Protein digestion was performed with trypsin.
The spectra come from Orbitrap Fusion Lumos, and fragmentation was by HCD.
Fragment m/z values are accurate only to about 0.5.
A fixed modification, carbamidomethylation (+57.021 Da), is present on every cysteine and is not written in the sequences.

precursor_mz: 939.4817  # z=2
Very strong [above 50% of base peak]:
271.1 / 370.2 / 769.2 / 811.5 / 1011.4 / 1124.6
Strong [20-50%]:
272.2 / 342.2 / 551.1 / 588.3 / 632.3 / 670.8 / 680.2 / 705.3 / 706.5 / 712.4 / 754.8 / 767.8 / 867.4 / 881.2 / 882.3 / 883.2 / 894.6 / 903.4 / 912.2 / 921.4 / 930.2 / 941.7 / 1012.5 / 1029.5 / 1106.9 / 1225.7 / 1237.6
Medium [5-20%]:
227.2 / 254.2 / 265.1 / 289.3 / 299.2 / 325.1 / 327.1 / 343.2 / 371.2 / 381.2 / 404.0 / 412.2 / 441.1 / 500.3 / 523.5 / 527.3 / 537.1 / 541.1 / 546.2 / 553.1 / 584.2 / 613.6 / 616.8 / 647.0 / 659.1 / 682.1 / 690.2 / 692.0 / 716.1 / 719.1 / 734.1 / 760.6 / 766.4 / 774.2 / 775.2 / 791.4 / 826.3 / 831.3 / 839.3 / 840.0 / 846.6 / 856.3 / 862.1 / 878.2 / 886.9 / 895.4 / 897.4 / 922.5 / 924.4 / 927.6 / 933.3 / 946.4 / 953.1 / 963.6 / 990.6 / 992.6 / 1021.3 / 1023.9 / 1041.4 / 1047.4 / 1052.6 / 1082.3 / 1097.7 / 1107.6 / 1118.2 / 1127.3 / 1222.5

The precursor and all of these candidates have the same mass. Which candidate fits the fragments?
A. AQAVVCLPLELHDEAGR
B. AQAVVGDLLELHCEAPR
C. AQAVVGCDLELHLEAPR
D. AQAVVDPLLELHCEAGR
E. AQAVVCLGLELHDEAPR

Best fit: B
Counting the matched b and y ions gives 6 for A, 14 for B, 8 for C, 6 for D and 9 for E.

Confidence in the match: 0.99
Annotation: 254.2 = y2-H2O or b3-NH3; 271.1 = b3; 272.2 = y2; 342.2 = a4; 343.2 = y3; 370.2 = b4; 371.2 = b4 isotope; 632.3 = y5; 705.3 = y12++; 754.8 = y13++; 769.2 = y6; 882.3 = y7; 883.2 = y7 isotope; 1011.4 = y8; 1012.5 = y8 isotope; 1124.6 = y9; 1237.6 = y10